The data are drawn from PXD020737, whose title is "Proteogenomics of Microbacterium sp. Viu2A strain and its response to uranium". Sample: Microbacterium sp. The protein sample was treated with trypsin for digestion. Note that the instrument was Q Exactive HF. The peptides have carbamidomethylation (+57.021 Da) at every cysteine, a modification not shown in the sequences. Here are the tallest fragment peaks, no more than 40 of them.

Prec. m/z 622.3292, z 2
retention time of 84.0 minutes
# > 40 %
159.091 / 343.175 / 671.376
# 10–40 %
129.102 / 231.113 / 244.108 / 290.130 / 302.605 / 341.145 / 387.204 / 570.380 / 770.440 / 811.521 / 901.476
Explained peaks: 671.376 (y7); 770.440 (y8); 901.476 (y9); 343.175 (b3); 129.102 (a2); 244.108 (internal GW); 341.145 (internal GPAD); 159.091 (W immonium)
Call: VGWMVGPADAIK
Reliability: 0.90
Formula: C57H90N14O15S; Theoretical neutral mass: 1242.6431 Da; Precursor error: +0.6 ppm; Neutral mass: 1242.644 Da; Residues the ladder does not order: V1-W3, G6-K12